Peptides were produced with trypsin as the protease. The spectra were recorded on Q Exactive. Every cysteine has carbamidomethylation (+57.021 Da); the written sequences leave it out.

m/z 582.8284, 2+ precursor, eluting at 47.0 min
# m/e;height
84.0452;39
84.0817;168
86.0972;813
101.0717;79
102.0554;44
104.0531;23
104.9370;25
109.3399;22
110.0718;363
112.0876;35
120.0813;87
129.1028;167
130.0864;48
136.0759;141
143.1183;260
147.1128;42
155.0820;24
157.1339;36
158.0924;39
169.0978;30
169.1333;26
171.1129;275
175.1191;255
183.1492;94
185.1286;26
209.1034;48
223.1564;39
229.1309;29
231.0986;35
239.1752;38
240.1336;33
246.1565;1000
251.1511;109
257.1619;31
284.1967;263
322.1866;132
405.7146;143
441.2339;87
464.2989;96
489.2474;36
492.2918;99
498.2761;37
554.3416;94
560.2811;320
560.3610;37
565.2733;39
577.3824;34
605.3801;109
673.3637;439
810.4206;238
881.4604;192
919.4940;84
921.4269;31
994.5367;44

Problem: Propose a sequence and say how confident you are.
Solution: GILAHLAQDAR (prob. 99%)

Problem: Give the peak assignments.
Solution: [(84.0452, "imm Q-NH3"), (86.0972, "imm L/I"), (101.0717, "imm Q"), (110.0718, "imm H"), (112.0876, "imm R-NH3"), (143.1183, "a2"), (157.1339, "internal LA-CO"), (158.0924, "y1-NH3"), (171.1129, "b2"), (175.1191, "y1"), (185.1286, "internal LA"), (209.1034, "internal AH"), (223.1564, "internal HL-CO"), (229.1309, "y2-NH3"), (246.1565, "y2"), (251.1511, "internal HL"), (284.1967, "b3"), (322.1866, "internal LAH"), (405.7146, "y7(2+)"), (441.2339, "y8(2+)"), (464.2989, "a5"), (492.2918, "b5"), (560.2811, "y5"), (577.3824, "a6"), (605.3801, "b6"), (673.3637, "y6"), (810.4206, "y7"), (881.4604, "y8"), (919.4940, "b9"), (994.5367, "y9")]